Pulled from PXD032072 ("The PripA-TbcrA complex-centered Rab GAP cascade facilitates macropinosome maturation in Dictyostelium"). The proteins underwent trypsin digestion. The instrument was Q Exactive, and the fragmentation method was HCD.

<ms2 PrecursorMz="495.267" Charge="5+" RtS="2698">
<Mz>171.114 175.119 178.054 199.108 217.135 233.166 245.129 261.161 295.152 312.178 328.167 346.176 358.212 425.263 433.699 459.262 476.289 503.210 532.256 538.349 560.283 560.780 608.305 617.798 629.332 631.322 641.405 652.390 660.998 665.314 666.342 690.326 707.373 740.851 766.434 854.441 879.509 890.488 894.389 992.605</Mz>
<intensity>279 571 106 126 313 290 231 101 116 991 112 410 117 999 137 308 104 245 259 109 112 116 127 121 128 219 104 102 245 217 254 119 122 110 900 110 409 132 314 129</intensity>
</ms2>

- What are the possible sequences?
  TPFLQGGDAGNREHLINNLIHR
How sure: 0.99

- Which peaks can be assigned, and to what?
  171.11 is a2, 175.12 is y1, 199.11 is b2, 217.14 is int. PF-CO, 245.13 is int. PF, 261.16 is y4-NH3++, 295.15 is y2-NH3, 312.18 is y2, 328.17 is b3-H2O, 346.18 is b3, 358.21 is int. PFL, 425.26 is y3, 459.26 is b4, 538.35 is y4, 629.33 is y17+++, 652.39 is y5, 740.85 is b14++, 766.43 is y6, 992.61 is y8

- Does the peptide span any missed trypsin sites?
  Yes, 1: after R12.

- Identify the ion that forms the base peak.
  The peak at m/z 425.263 comes from y3, that is, the last 3 residues (IHR), charge 1+.

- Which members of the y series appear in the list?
  y1, y2, y3, y4, y5, y6, y8 and y17.

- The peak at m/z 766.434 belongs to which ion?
  The peak at m/z 766.434 is the ion y6, which here means the last 6 residues (NNLIHR), charge 1+.